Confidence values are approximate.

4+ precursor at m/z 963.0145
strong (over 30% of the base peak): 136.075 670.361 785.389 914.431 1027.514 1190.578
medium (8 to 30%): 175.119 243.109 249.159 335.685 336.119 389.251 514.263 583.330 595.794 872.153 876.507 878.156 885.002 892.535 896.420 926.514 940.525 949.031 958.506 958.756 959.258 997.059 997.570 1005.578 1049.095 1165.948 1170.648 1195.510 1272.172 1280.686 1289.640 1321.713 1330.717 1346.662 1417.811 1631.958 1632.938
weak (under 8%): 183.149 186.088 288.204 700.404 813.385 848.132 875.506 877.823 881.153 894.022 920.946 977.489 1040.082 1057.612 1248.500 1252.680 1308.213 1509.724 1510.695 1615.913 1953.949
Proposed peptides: {"QGGLGPIRIPLLSDLTHQISKDYGVYLEDSGHTLR": "high"}
Monoisotopic mass: 3848.0221 Da
Intensity explained: 75%
Backbone bonds with an ion: 21 of 34
Protein match: Peroxiredoxin-4 (PRDX4, Q13162)
Position in protein: 166-200
Species: Homo sapiens
Precursor neutral mass: 3848.029 Da
Identified fragments: 175.119 (y1+) | 288.204 (y2+) | 389.251 (y3+) | 583.330 (y5+) | 670.361 (y6+) | 335.685 (y6++) | 785.389 (y7+) | 914.431 (y8+) | 1027.514 (y9+) | 514.263 (y9++) | 1190.578 (y10+) | 595.794 (y10++) | 1289.640 (y11+) | 1346.662 (y12+) | 1509.724 (y13+) | 186.088 (b2+) | 243.109 (b3+) | 892.535 (b9+) | 1417.811 (b14+) | 1631.958 (b16+) | 885.002 (b17++) | 949.031 (b18++) | 1005.578 (b19++) | 1049.095 (b20++) | 1170.648 (b22++) | 1280.686 (b24++) | 896.420 (y8-H2O+) | 875.506 (b9-NH3+) | 700.404 (b14-H2O++) | 876.507 (b17-NH3++) | 940.525 (b18-NH3++) | 997.059 (b19-NH3++) | 1040.082 (b20-H2O++) | 1272.172 (b24-NH3++) | 1321.713 (b25-NH3++) | 958.506 (precursor-H2O++++) | 958.756 (precursor-NH3++++) | 336.119 (internal DYG) | 136.075 (Imm-Y)

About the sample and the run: Organism(s): Homo sapiens. The enzyme used for digestion was trypsin. Peptides were fragmented with HCD.